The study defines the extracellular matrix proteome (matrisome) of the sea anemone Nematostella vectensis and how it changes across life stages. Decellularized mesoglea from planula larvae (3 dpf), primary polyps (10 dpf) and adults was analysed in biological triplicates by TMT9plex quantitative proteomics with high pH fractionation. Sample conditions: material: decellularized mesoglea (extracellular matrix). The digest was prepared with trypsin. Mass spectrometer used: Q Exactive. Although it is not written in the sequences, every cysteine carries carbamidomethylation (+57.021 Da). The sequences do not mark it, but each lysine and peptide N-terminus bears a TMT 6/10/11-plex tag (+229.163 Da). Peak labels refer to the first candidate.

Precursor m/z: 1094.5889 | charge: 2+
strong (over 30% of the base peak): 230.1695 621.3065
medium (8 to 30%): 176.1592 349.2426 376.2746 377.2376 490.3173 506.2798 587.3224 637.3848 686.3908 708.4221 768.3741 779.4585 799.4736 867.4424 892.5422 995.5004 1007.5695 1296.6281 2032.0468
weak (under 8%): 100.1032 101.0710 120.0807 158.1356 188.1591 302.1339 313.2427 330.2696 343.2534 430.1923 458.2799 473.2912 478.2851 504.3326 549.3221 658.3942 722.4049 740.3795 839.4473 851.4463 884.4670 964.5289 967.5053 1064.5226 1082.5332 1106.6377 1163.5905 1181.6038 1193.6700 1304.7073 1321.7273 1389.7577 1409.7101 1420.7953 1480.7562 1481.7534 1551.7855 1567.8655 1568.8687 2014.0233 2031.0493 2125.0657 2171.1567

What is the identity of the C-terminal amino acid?
It is lysine (K).

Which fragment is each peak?
230.1695 whole tag, 621.3065 b3, 768.3741 b4, 376.2746 y1, 490.3173 y2, 867.4424 b5, 637.3848 y3, 708.4221 y4, 779.4585 y5, 1296.6281 b9, 995.5004 b6, 506.2798 b2, 377.2376 b1, 892.5422 y6, 1007.5695 y7, 349.2426 a1, 1193.6700 y9, 1082.5332 b7, 478.2851 a2, 740.3795 a4, 839.4473 a5, 1064.5226 b7-18, 1321.7273 y10, 120.0807 Imm-F, 1304.7073 y10-17, 1106.6377 y8, 1163.5905 b8-18, 1409.7101 b10, 1480.7562 b11, 1181.6038 b8, 967.5053 a6, 473.2912 y2-17, 1420.7953 y11, 430.1923 int. QSVD, 302.1339 int. SVD, 101.0710 Imm-Q, 1551.7855 b12, 1567.8655 y12

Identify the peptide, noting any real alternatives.
FEDFVQSVDIAAFNK
ID confidence: very high
Other possibilities: none in contention

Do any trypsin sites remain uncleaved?
It has none.

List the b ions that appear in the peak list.
b1, b2, b3, b4, b5, b6, b7, b8, b9, b10, b11 and b12.

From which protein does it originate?
Translation elongation factor EF1B beta/delta subunit guanine nucleotide exchange domain-containing protein (NEMVEDRAFT_v1g155941, A8DVB0), residues 75 to 89.

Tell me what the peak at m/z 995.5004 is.
It is b6 at m/z 995.5004: the first 6 residues (FEDFVQ), charge 1+.